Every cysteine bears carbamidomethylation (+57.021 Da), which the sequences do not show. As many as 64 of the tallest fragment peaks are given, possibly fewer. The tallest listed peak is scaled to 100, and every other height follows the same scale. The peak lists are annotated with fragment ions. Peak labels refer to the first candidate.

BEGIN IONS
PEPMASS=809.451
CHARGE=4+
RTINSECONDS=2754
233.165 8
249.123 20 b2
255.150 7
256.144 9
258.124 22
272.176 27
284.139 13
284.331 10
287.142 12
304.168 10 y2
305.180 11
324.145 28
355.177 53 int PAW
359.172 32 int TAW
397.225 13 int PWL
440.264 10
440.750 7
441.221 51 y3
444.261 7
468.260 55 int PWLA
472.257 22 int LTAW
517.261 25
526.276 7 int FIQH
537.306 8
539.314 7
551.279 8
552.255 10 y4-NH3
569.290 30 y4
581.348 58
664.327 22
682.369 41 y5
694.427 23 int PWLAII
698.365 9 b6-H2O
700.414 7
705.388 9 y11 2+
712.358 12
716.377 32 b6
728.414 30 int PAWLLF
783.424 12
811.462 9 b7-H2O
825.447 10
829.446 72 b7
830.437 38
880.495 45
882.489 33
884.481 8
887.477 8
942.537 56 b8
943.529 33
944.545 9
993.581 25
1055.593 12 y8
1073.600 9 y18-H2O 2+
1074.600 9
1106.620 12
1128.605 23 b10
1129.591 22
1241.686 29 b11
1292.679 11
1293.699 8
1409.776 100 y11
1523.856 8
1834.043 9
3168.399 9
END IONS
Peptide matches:
  FTPWLAIIEGILTAWIPAWLLFIQHWV 90%
PTMs: none
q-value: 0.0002
From protein: Acid-activated urea channel (ureI, Q09068)
Residues: 169-195
Neutral mass: 3233.775 Da
Stretches of unproven order: F1-T2, P3-A6, E9-G10, L12-I16, P17-W19, L20-F22, W26-V27
Likely also present: TLLKPDDVMDGVASM[Oxidation]IHEVGIEAMFPDGTK, 4+, precursor 808.89. Ions: y3 305.180 | y5 517.261 | y6 664.327 | b7 783.424 | b8 882.489

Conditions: Sample conditions: organism: Helicobacter pylori. The protease used was trypsin.